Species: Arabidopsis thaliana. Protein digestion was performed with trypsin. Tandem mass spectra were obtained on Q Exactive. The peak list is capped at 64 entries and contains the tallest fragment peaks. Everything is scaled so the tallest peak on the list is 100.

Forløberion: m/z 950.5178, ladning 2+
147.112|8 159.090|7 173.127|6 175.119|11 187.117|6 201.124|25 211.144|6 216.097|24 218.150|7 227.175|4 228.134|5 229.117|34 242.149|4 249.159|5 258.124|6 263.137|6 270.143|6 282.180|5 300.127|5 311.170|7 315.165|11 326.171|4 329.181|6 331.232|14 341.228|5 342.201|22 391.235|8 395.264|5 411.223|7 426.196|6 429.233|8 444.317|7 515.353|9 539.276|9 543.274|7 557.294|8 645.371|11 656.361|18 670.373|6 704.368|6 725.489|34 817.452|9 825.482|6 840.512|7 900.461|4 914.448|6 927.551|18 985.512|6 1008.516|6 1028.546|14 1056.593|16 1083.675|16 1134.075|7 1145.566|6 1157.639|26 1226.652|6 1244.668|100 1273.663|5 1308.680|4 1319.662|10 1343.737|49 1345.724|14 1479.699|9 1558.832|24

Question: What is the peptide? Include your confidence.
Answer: DLISQVSTESDPIALLAK
How sure: confident

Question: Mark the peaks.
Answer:
147.112	y1
218.150	y2
331.232	y3
444.317	y4
515.353	y5
725.489	y7
840.512	y8
927.551	y9
1056.593	y10
1157.639	y11
1244.668	y12
1343.737	y13
1558.832	y15
229.117	b2
342.201	b3
429.233	b4
557.294	b5
656.361	b6
1226.652	y12-H2O
411.223	b4-H2O
539.276	b5-H2O
201.124	a2
211.144	PI internal
216.097	SQ internal
227.175	LI internal
228.134	QV internal
282.180	PIA internal
311.170	ISQ-H2O internal
315.165	SQV internal
326.171	DPI internal
329.181	ISQ internal
395.264	PIAL internal

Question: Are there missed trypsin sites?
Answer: None present.

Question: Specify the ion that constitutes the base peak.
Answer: The peak at m/z 1244.668 is assigned to y12, which represents the last 12 residues (STESDPIALLAK), charge 1+.